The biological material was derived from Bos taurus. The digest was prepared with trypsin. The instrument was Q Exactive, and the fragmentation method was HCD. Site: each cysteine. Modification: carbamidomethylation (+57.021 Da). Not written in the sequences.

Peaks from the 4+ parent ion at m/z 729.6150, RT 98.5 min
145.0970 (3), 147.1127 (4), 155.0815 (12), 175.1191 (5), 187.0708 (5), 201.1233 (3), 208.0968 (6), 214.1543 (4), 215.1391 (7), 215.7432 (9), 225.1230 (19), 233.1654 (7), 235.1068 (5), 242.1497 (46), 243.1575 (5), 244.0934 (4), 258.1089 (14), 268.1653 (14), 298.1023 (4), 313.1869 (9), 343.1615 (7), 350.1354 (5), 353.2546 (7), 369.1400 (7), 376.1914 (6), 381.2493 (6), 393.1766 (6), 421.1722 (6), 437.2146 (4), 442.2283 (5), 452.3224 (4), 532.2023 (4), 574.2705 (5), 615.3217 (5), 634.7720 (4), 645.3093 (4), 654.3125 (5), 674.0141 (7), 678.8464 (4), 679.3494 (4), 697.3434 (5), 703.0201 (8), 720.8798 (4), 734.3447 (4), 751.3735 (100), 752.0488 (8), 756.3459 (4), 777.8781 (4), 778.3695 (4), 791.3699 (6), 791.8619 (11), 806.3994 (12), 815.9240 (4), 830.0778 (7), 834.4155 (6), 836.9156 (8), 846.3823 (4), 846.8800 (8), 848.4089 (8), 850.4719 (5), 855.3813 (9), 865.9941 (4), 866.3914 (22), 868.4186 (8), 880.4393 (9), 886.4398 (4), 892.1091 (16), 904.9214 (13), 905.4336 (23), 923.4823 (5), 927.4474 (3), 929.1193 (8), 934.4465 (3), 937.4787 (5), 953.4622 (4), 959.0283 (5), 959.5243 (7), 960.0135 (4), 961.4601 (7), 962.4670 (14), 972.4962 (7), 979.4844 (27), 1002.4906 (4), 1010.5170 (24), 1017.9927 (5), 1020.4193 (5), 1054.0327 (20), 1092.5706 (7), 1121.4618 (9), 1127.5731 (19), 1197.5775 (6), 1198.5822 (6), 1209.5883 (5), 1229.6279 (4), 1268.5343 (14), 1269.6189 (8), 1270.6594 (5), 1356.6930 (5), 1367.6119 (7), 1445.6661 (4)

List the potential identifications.
IQADAYFSPIHSQLDHLLDPSSFTGR
Estimated confidence: 0.99

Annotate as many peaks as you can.
751.3735 → y7
242.1497 → b2
979.4844 → y9
1010.5170 → y18^2
905.4336 → y16^2
866.3914 → y8
1054.0327 → y19^2
225.1230 → b2-NH3
1127.5731 → y20^2
892.1091 → y24^3
962.4670 → y9-NH3
258.1089 → internal ADA
806.3994 → y21^3
313.1869 → b3
868.4186 → y23^3
703.0201 → y19^3
836.9156 → y15^2
752.0488 → y20^3
1092.5706 → y10
830.0778 → y22^3
674.0141 → y18^3
961.4601 → y9-H2O
376.1914 → y7^2
421.1722 → internal ADAY
791.3699 → b7-H2O
393.1766 → internal SFTG
615.3217 → y11^2
350.1354 → internal DAY
175.1191 → y1
187.0708 → internal AD
1209.5883 → b22-H2O^2
235.1068 → internal AY
654.3125 → y6
214.1543 → a2
734.3447 → y7-NH3
1229.6279 → y11
777.8781 → b14-NH3^2
953.4622 → y17-NH3^2
Looks chimeric with: GPLLVQDVVFTDEMAHFDR [z=3] - b2 155.0815, b3 268.1653, b4 381.2493, y3 437.2146, y4 574.2705, y5 645.3093, y8 1020.4193, y9 1121.4618, y10 1268.5343, y11 1367.6119